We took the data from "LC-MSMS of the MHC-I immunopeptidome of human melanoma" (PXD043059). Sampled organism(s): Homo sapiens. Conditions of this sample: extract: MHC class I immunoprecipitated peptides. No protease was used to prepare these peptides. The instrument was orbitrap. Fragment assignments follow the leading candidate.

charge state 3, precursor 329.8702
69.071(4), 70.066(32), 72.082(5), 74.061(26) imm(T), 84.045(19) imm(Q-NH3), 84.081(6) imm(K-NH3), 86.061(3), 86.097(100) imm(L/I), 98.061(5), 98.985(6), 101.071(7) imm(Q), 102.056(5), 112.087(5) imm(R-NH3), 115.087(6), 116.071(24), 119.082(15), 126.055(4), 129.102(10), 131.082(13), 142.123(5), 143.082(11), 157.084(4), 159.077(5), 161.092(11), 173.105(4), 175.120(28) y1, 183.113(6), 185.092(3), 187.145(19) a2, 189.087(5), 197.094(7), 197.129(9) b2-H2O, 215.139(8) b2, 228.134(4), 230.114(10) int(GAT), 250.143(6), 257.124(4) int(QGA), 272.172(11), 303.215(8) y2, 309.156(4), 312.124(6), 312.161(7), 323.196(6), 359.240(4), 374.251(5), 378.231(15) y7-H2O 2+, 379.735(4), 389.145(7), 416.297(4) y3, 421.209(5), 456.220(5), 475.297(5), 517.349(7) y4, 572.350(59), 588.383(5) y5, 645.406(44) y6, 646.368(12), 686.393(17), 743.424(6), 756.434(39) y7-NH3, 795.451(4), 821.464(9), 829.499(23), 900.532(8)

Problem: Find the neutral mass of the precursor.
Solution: Evaluating 3 × (m/z − 1.00728) gives 986.589 Da.

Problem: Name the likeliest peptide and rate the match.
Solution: ITQGATIKR, probability 0.99

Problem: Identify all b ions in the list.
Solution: b2.

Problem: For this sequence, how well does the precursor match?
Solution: The calculated m/z equals 329.8697; accordingly, the error equals +1.5 ppm.

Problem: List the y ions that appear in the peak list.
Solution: y1, y2, y3, y4, y5 and y6.